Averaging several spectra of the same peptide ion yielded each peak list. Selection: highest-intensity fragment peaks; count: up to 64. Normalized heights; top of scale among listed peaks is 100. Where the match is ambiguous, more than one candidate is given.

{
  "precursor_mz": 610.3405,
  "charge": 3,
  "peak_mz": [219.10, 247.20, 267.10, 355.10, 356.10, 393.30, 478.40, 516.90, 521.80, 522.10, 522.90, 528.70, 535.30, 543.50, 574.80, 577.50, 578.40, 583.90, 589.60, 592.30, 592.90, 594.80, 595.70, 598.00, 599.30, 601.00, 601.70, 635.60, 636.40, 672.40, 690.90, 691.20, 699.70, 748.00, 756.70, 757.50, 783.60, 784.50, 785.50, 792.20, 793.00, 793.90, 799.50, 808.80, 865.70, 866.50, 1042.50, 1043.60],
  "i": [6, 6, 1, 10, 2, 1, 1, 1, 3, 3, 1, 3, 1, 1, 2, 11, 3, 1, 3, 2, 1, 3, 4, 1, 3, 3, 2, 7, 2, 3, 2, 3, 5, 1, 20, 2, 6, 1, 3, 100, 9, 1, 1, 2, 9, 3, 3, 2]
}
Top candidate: VFANQNISAVIHFAGLK (99%)
Modifications: none; Calculated monoisotopic mass: 1827.9996 Da; Matched intensity: 66%; Source protein: UDP-glucose 4-epimerase uge1 (uge1, Q9Y7X5); Residues: 74-90; Order taken from the database: N6-I7, S8-I11, H12-K17
Fragment assignments: 219.10 [a2] | 247.20 [b2] | 522.10 [y10^2] | 577.50 [y16^3] | 635.60 [y12^2] | 672.40 [y6] | 699.70 [y13^2] | 756.70 [y14^2] | 792.20 [y15^2] | 865.70 [y16^2] | 1042.50 [y10] | 1043.60 [y10 13C]

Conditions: The sample derives from Schizosaccharomyces pombe. Spectra were acquired by CID fragmentation. Fragment masses are of low resolution, good to about 0.5 m/z.